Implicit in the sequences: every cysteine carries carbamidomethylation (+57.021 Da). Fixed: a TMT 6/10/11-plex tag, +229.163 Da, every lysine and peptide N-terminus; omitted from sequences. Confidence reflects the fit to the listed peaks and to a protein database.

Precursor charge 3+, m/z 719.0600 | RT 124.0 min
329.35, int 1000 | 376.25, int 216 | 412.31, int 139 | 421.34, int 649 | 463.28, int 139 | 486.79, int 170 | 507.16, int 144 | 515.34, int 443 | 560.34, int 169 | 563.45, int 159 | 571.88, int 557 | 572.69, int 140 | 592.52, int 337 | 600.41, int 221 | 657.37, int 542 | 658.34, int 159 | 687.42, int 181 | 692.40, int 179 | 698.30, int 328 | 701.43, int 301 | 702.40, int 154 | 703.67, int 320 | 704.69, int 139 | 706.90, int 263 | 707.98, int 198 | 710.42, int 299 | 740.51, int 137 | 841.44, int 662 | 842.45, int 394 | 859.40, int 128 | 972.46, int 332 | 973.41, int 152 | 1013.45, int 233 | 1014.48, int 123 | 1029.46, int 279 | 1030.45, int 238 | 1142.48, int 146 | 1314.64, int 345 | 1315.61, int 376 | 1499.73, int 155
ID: VSAENEIGIGDPSPPSK
Certainty: confident, 99%
Modifications: only the fixed ones
Precursor mass error: +0.4 ppm
Intensity explained: 67%
Bonds covered: 10 of 16
Source protein: Titin (Ttn, A2ASS6)
Location: 18875-18891
Precursor neutral mass: 2154.158 Da
Order not fixed by the main ion series: V1-E6, P12-S13
What each peak is:
329.35, int 1000 = y4++ or b1+ | 376.25, int 216 = y1+ | 412.31, int 139 = ? | 421.34, int 649 = y6++ | 463.28, int 139 = y2+ | 486.79, int 170 = b7++ | 507.16, int 144 = y8++ | 515.34, int 443 = b8++ | 560.34, int 169 = y3+ | 563.45, int 159 = ? | 571.88, int 557 = b9++ | 572.69, int 140 = ? | 592.52, int 337 = y10++ | 600.41, int 221 = b10++ | 657.37, int 542 = y4+ | 658.34, int 159 = y4+ iso1 | 687.42, int 181 = ? | 692.40, int 179 = ? | 698.30, int 328 = ? | 701.43, int 301 = ? | 702.40, int 154 = ? | 703.67, int 320 = ? | 704.69, int 139 = ? | 706.90, int 263 = ? | 707.98, int 198 = ? | 710.42, int 299 = ? | 740.51, int 137 = ? | 841.44, int 662 = y6+ | 842.45, int 394 = y6+ iso1 | 859.40, int 128 = b6+ | 972.46, int 332 = b7+ | 973.41, int 152 = b7+ iso1 | 1013.45, int 233 = y8+ | 1014.48, int 123 = y8+ iso1 | 1029.46, int 279 = b8+ | 1030.45, int 238 = ? | 1142.48, int 146 = b9+ | 1314.64, int 345 = b11+ | 1315.61, int 376 = ? | 1499.73, int 155 = ?

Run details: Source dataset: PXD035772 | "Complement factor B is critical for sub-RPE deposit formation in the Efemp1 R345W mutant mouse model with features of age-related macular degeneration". Sample species: Mus musculus. Enzymatic digestion was performed using trypsin. Spectra from Orbitrap Fusion Lumos, fragmentation method CID. Expect fragment mass errors of up to 0.5 m/z.